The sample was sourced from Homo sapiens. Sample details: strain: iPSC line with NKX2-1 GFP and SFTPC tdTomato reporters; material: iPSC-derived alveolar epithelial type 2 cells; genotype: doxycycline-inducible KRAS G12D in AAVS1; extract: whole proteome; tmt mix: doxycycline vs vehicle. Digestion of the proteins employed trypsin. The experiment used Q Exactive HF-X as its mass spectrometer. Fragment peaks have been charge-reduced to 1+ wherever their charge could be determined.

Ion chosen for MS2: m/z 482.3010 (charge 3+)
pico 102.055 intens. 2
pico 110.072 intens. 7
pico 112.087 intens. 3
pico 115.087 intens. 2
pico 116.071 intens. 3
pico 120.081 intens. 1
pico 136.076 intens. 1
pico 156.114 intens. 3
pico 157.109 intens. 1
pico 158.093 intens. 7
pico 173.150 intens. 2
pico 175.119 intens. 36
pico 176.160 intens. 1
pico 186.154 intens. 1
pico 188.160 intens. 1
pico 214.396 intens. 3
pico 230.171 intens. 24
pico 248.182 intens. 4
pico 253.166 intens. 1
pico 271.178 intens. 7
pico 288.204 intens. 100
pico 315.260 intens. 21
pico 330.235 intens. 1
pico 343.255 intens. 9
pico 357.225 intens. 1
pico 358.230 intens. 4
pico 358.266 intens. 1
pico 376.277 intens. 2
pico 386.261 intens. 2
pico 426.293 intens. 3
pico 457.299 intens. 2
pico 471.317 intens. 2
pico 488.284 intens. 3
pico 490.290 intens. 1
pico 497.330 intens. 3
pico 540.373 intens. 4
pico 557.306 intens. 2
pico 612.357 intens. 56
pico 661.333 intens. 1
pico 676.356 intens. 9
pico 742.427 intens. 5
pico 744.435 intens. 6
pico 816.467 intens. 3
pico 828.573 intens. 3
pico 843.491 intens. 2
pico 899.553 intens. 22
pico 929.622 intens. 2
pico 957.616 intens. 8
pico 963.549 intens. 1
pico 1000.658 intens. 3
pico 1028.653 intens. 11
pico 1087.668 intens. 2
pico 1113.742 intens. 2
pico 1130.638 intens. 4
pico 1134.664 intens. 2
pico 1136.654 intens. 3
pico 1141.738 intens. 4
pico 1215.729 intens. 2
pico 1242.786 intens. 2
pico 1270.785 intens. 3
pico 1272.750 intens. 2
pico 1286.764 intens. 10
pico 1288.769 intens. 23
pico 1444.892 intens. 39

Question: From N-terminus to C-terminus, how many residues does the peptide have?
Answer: 8 residues long.

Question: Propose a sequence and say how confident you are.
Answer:
1) (tmt)-QLK(tmt)EALER | 0.99

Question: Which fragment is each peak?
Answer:
102.055: immonium E
112.087: immonium R-NH3
157.109: y1-H2O
158.093: y1-NH3
175.119: y1
230.171: whole tag
330.235: a1
358.230: b1
471.317: b2
488.284: y4
828.573: b3
929.622: a4
957.616: b4
1000.658: a5
1028.653: b5
1087.668: y7
1113.742: a6
1141.738: b6
1242.786: a7
1270.785: b7
1444.892: precursor

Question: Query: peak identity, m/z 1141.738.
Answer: It is b6 at m/z 1141.738: the first 6 residues (QLKEAL), charge 1+.

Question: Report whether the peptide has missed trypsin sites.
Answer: Missed sites: 1, after K3.

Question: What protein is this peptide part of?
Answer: Centrosomal AT-AC splicing factor (CENATAC, Q86UT8), residues 29 to 36.